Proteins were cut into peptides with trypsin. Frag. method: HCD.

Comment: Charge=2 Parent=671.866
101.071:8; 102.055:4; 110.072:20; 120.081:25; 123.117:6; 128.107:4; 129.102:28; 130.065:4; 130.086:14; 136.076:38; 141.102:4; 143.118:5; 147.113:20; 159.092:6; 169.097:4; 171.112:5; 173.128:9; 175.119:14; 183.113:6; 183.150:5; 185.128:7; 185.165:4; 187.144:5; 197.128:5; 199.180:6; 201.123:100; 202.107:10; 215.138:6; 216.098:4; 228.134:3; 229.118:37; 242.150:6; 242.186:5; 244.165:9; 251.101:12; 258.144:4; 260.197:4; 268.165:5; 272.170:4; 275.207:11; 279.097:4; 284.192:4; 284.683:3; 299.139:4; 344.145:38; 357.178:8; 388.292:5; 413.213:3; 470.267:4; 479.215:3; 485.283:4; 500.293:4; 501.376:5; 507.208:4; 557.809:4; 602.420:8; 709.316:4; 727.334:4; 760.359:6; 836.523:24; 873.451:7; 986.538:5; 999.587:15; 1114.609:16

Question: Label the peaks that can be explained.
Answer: 129.102 -> y1-H2O; 130.086 -> y1-NH3; 136.076 -> Imm-Y; 147.113 -> y1; 187.144 -> int(TL-CO); 197.128 -> int(TL-H2O); 201.123 -> a2; 215.138 -> int(TL); 229.118 -> b2; 242.186 -> int(LK); 251.101 -> int(DY-CO); 275.207 -> y2; 279.097 -> int(DY); 344.145 -> b3; 388.292 -> y3; 479.215 -> a4; 500.293 -> y8++; 501.376 -> y4; 507.208 -> b4; 557.809 -> y9++; 602.420 -> y5; 836.523 -> y7; 999.587 -> y8; 1114.609 -> y9

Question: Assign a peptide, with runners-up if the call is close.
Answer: DLDYYATLLKK
Confidence: almost certain

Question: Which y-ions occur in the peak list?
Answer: y1, y2, y3, y4, y5, y7, y8 and y9.

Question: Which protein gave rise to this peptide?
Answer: AP-1 complex subunit beta-1 (Ap1b1, O35643), residues 273 to 283.

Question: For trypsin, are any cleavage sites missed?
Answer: The enzyme failed to cut after K10, giving a count of 1.